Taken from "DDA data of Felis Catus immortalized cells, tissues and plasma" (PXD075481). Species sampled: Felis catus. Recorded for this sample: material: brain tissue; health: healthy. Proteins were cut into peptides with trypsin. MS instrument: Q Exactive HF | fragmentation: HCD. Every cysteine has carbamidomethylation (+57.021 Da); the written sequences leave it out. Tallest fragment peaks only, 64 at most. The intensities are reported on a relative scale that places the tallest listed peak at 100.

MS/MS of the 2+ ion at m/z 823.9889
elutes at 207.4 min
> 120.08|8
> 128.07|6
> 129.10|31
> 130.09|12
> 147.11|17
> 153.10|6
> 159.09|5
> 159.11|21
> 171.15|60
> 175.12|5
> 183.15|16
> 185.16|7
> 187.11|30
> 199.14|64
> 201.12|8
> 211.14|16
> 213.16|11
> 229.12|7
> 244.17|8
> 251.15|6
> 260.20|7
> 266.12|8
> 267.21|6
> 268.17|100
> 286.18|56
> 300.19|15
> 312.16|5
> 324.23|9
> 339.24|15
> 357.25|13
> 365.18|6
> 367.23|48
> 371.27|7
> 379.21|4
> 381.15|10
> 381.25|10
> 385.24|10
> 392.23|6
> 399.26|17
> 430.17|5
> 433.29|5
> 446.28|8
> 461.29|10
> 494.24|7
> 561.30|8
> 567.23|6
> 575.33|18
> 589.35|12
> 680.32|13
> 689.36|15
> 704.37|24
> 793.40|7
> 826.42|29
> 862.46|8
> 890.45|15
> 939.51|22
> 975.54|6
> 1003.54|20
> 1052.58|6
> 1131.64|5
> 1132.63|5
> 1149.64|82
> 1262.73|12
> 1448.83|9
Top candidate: VVSVLPILHQDWLK - firm
Formula: C79H127N19O19; Theoretical neutral mass: 1645.9556 Da; Error: +4.7 ppm; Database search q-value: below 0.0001; Precursor neutral mass: 1645.963 Da
Explained peaks: 129.10 [y1-H2O]; 130.09 [y1-NH3]; 147.11 [y1]; 159.09 [Imm-W]; 159.11 [int VS-CO]; 171.15 [a2]; 183.15 [int LP-CO]; 185.16 [int VL-CO]; 187.11 [int VS]; 199.14 [b2]; 211.14 [int LP]; 213.16 [int VL]; 251.15 [int LH]; 260.20 [y2]; 266.12 [int HQ]; 268.17 [b3-H2O]; 286.18 [b3]; 300.19 [int SVL]; 324.23 [int LPI]; 357.25 [a4]; 367.23 [b4-H2O]; 379.21 [int LHQ]; 381.15 [int HQD]; 385.24 [b4]; 399.26 [int VSVL]; 446.28 [y3]; 461.29 [int PILH]; 494.24 [int LHQD]; 561.30 [y4]; 567.23 [int HQDW]; 575.33 [y9²⁺]; 589.35 [int PILHQ]; 689.36 [y5]; 704.37 [int PILHQD]; 826.42 [y6]; 939.51 [y7]; 1052.58 [y8]; 1131.64 [y9-H2O]; 1149.64 [y9]; 1262.73 [y10]; 1448.83 [y12]